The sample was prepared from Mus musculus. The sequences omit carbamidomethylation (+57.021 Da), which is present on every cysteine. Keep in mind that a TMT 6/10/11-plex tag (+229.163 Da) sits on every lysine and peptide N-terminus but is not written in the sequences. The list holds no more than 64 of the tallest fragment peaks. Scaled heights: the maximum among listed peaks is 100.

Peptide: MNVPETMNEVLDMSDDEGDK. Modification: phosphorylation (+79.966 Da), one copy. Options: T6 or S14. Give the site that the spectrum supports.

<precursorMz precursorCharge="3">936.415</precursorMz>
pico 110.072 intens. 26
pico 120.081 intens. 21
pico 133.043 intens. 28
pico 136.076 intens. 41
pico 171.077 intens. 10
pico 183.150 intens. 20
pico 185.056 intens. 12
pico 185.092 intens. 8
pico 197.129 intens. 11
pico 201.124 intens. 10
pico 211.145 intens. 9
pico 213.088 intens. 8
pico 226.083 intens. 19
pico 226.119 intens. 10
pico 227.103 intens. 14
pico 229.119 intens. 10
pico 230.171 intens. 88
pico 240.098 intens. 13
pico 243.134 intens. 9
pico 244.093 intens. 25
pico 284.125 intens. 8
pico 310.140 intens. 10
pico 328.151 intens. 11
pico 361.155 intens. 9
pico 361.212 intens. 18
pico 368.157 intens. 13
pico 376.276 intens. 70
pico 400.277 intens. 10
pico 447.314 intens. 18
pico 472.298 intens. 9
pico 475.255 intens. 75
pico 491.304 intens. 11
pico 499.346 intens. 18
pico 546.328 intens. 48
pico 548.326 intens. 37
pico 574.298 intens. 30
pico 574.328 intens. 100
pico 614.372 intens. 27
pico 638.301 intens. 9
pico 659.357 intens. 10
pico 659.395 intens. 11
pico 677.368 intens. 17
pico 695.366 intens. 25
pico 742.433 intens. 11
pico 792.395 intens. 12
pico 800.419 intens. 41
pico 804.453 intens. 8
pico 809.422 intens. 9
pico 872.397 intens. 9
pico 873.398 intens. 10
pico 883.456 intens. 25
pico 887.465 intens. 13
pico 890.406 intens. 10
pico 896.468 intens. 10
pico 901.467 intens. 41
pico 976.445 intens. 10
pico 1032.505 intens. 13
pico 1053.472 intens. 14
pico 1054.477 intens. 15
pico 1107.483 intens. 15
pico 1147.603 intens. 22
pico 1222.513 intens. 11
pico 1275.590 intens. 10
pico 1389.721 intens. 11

S14 is the modified position, so the peptide reads MNVPETMNEVLDMS(ph)DDEGDK. Looking at b6 at 901.467, b7 at 1032.505 and b9 at 1275.590, the match is with S14, not with T6.

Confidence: confident
Annotated peaks: b3 (574.33), cleaved tag (230.17), b2 (475.26), y1 (376.28), a3 (546.33), b5 (800.42), b6 (901.47), y3 (548.33), int. NE (244.09), b6-H2O (883.46), int. NE-H2O (226.08), b1 (361.21), y4 (677.37), y8-H3PO4 (1107.48), int. PE (227.10), b7 (1032.51), y5 (792.40), y2 (491.30), int. PET (328.15), y9-H3PO4 (1222.51), int. VP (197.13), y7-H3PO4 (976.45), y4-H2O (659.36), int. PET-H2O (310.14), int. EV-CO (201.12), int. EV (229.12), b9 (1275.59)